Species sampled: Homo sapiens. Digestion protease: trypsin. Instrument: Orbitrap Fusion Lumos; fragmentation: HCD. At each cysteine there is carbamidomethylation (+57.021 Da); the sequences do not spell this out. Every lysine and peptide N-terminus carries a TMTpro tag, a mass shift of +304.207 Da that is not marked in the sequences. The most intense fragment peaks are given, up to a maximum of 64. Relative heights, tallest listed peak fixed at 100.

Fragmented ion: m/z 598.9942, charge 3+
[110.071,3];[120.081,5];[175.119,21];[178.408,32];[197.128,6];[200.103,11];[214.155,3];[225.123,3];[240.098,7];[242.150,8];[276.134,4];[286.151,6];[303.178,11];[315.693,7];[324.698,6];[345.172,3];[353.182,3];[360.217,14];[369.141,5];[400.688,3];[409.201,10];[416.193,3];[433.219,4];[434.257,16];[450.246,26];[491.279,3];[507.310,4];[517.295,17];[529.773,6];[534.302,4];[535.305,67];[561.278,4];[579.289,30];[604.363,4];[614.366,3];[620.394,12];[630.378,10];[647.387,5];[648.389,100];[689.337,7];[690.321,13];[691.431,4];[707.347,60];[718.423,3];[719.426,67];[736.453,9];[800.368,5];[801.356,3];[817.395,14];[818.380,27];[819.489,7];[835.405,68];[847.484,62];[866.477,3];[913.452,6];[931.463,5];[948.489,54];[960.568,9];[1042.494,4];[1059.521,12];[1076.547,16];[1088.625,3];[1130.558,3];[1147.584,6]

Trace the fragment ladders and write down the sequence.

Neutral precursor mass: 1793.961 Da, from m/z 598.9942 at charge 3+.

y series, C-terminal end first, starting from the mass of water plus a proton (19.018):
y1 175.119: +156.101 = R
y2 303.178: +128.059 = Q
y3 450.246: +147.068 = F
y4 579.289: +129.043 = E
y5 707.347: +128.058 = Q
y6 835.405: +128.058 = Q
y7 948.489: +113.084 = L/I
y8 1076.547: +128.058 = Q
y9 1147.584: +71.037 = A
Difference between MH+ and the last y ion: 647.38 = an unresolved gap

b ladder (N-terminus first), start = proton (1.007):
b1 434.257: +433.250 = E with the terminal +304.21
b2 535.305: +101.048 = T
b3 648.389: +113.084 = L/I
b4 719.426: +71.037 = A
b5 847.484: +128.058 = Q
b6 960.568: +113.084 = L/I
b7 1088.625: +128.057 = Q

With a calculated mass of 1793.960 Da, ETLAQLQQEFQR is the matched peptide. The ladders do not distinguish L from I.

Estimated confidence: very strong, 99%
Peak annotations: immonium F 120.081; y1 175.119; int. AQ 200.103; int. QL-CO 214.155; int. QL 242.150; int. FQ 276.134; y2-NH3 286.151; y2 303.178; y5-H2O^2 345.172; y6-H2O^2 409.201; y3-NH3 433.219; b1 434.257; y3 450.246; a2 507.310; b2-H2O 517.295; y8-H2O^2 529.773; b2 535.305; y4-H2O 561.278; y4 579.289; a3 620.394; b3-H2O 630.378; b3 648.389; y5-H2O 689.337; y5-NH3 690.321; a4 691.431; y5 707.347; b4 719.426; y6-H2O 817.395; y6-NH3 818.380; a5 819.489; y6 835.405; b5 847.484; y7-NH3 931.463; y7 948.489; b6 960.568; y8-NH3 1059.521; y8 1076.547; b7 1088.625; y9-NH3 1130.558; y9 1147.584